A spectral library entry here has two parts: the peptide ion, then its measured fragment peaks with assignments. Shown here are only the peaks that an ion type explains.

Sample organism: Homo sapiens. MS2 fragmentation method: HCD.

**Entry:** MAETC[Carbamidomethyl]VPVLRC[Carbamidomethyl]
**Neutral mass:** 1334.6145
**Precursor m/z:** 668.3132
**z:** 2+
102.05  50 (imm(E))
104.05  138 (imm(M))
133.04  50 (imm(C(cam)))
169.13  20 (int(VP-CO))
173.09  19 (int(AE-CO))
175.09  232 (a(2))
179.05  26 (y(1))
197.13  59 (int(VP))
201.09  49 (int(AE))
203.08  270 (b(2))
203.10  26 (int(ET-CO))
213.09  51 (int(ET-H2O))
231.10  13 (int(ET))
260.11  17 (int(C[Carbamidomethyl]V))
262.08  63 (int(TC[Carbamidomethyl]))
284.12  47 (int(AET-H2O))
302.13  38 (int(AET))
318.12  16 (y(2)-NH3)
332.12  124 (b(3))
335.15  62 (y(2))
415.16  17 (b(4)-H2O)
431.21  20 (y(3)-NH3)
433.17  60 (b(4))
448.23  57 (y(3))
466.31  22 (int(PVLR))
627.33  67 (y(5)-NH3)
644.35  999 (y(5))
743.42  211 (y(6))
903.45  260 (y(7))
1004.50  234 (y(8))
1115.53  21 (y(9)-H2O)
1133.53  112 (y(9))
1204.57  53 (y(10))
Chance of being right: 99%